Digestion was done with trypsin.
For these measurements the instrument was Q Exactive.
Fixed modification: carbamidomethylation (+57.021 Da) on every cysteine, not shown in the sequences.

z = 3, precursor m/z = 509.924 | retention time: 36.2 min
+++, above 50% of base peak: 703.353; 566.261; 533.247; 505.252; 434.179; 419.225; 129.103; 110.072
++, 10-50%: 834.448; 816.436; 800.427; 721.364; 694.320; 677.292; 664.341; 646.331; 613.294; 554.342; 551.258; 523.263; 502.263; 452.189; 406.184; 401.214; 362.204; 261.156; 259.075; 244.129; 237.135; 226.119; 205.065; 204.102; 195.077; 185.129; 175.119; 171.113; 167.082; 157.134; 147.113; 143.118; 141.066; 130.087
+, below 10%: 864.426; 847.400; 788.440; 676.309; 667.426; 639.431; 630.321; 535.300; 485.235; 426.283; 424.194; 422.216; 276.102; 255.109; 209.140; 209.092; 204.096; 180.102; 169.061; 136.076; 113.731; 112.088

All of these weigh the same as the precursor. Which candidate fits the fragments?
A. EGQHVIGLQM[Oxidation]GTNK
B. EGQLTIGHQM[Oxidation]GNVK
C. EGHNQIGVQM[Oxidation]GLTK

A, EGQHVIGLQM[Oxidation]GTNK.

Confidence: 0.99
Ions assigned:
  110.072 Imm-H
  129.103 y(1)-H2O
  130.087 y(1)-NH3
  143.118 IG-CO internal
  147.113 y(1)
  169.061 b(2)-H2O
  171.113 IG internal
  205.065 M[Oxidation]G internal
  209.140 HV-CO internal
  237.135 HV internal
  244.129 y(2)-NH3
  261.156 y(2)
  276.102 QM[Oxidation] internal
  362.204 y(3)
  401.214 y(4)-H2O
  419.225 y(4)
  422.216 GQHV internal
  424.194 a(4)
  434.179 b(4)-H2O
  452.189 b(4)
  502.263 y(5)-CH4SO
  523.263 a(5)
  533.247 b(5)-H2O
  551.258 b(5)
  566.261 y(5)
  630.321 y(6)-CH4SO
  646.331 b(6)-H2O
  664.341 b(6)
  676.309 y(6)-H2O
  677.292 y(6)-NH3
  694.320 y(6)
  703.353 b(7)-H2O
  721.364 b(7)
  800.427 y(8)-CH4SO
  816.436 b(8)-H2O
  834.448 b(8)
  847.400 y(8)-NH3
  864.426 y(8)